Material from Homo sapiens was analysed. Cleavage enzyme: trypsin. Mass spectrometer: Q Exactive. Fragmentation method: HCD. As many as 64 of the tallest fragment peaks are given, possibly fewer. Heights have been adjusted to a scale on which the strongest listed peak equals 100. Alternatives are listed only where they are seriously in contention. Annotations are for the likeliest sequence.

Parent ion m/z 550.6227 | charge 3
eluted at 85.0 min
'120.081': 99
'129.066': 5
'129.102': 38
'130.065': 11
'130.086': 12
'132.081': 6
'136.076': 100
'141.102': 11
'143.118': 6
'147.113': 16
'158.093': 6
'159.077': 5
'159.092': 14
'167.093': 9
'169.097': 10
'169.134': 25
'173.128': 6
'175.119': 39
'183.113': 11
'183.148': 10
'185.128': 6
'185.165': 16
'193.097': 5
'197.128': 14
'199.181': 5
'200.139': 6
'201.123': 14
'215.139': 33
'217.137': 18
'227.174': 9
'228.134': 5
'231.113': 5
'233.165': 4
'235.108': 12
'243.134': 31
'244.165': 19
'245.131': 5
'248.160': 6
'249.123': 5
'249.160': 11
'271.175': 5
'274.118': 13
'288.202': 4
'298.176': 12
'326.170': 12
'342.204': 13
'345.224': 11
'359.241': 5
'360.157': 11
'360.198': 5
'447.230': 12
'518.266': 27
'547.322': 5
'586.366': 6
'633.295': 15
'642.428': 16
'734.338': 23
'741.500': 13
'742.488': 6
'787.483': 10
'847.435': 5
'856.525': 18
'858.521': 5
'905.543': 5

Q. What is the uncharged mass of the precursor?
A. Taking the proton mass 1.00728 off the m/z and then multiplying by 3 gives 1648.846 Da.

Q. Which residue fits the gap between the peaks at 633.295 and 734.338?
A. The observed gap, 101.043, agrees with the residue mass of threonine (T), 101.048.

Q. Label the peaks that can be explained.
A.
y1 +R 175.119
y3 +QG 360.198
y4 +S 447.230
y5 +A 518.266
y6 +D 633.295
y7 +T 734.338
y8 +L 847.435
b2 +LE 243.134
b3 +V 342.204
y1-NH3 158.093
a2 215.139
imm. F 120.081

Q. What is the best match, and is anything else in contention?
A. LEVINSFLTDASQGR
Match confidence: near certain
Runners-up: none in contention

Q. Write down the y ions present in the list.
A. y1, y3, y4, y5, y6, y7 and y8.